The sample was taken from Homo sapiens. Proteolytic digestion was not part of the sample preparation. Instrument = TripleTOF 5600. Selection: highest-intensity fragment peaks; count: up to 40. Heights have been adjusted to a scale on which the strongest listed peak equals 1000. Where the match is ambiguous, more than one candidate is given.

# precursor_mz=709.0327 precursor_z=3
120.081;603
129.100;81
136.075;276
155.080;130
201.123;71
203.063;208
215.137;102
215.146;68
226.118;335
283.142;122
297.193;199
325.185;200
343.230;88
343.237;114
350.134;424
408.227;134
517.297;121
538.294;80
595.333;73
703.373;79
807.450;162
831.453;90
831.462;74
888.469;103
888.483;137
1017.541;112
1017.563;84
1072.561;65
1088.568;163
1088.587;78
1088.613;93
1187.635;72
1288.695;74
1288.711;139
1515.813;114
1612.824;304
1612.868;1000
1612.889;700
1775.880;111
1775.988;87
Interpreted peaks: 343.237: y3, 517.297: y5, 703.373: y7, 831.453: y8, 1017.541: y9, 1088.568: y10, 1187.635: y11, 1288.695: y12, 1515.813: y15, 1612.868: y16, 888.469: y17++, 203.063: b2, 350.134: b3, 129.100: y1-H2O, 155.080: internal-PG, 201.123: internal-VT, 226.118: internal-PGA, 325.185: internal-PGAV, 120.081: imm(F), 136.075: imm(Y)
Candidates, best first:
#1 SDFYPGAVTVAWKADSSPVK, 99%
Mods: none | Formula: C98H145N23O30 | Calculated mass: 2124.0528 Da | Observed mass: 2124.076 Da | Order not shown by the fragments: S1-D2, G6-V8, A14-D15, P18-K20